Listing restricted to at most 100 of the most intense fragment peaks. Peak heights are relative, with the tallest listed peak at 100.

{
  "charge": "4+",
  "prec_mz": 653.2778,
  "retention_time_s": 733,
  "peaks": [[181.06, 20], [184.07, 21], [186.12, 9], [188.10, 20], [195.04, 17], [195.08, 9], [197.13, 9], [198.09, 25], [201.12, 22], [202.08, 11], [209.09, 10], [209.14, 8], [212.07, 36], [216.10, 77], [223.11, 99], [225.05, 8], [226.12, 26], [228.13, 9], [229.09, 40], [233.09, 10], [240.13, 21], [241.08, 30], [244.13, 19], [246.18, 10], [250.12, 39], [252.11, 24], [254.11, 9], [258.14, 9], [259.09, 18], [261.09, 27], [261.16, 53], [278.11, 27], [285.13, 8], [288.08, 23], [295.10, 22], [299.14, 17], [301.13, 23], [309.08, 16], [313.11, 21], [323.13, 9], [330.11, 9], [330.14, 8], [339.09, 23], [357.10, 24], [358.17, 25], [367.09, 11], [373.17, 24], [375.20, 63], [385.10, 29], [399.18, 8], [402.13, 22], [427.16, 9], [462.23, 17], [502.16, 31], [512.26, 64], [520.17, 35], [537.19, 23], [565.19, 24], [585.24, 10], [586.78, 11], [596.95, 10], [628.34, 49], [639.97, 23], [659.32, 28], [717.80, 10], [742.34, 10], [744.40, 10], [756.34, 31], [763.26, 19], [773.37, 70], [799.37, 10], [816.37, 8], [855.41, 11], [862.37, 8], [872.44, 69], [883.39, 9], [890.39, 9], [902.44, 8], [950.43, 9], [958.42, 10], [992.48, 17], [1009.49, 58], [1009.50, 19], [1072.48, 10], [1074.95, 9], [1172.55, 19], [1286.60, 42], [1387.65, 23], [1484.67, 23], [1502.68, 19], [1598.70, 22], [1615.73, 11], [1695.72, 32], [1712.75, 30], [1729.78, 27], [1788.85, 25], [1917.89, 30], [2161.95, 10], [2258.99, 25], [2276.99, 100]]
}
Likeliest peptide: GDDNYNTTNNNTNYHVNFHNNK, probability 99%
Elemental formula: C108H152N36O41
Matched intensity: 36%
Bonds covered: 15 of 21
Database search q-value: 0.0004
Taxon: Plasmodium falciparum
Order not fixed by the main ion series: G1-D3, N6-T8, N21-K22
Peak identities: 188.10 -> y_3++, 244.13 -> y_2-NH3, 261.16 -> y_2, 288.08 -> b_3, 330.14 -> internal-TNN, 358.17 -> y_3-NH3, 375.20 -> y_3, 385.10 -> b_4-NH3, 399.18 -> internal-NFH, 402.13 -> b_4, 512.26 -> y_4, 537.19 -> a_5, 565.19 -> b_5, 586.78 -> y_9++, 659.32 -> y_5, 742.34 -> y_12-H2O++, 756.34 -> y_6-NH3, 763.26 -> b_7-NH3, 773.37 -> y_6, 799.37 -> y_13-H2O++, 855.41 -> y_7-NH3, 872.44 -> y_7, 1009.50 -> y_8, 1172.55 -> y_9, 1286.60 -> y_10, 1387.65 -> y_11, 1484.67 -> y_12-NH3, 1598.70 -> y_13-NH3, 1615.73 -> y_13, 1712.75 -> y_14-NH3, 1729.78 -> y_14

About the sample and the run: The sample originates from Plasmodium falciparum 3D7. Digestion enzyme: trypsin. Data were collected on Q Exactive.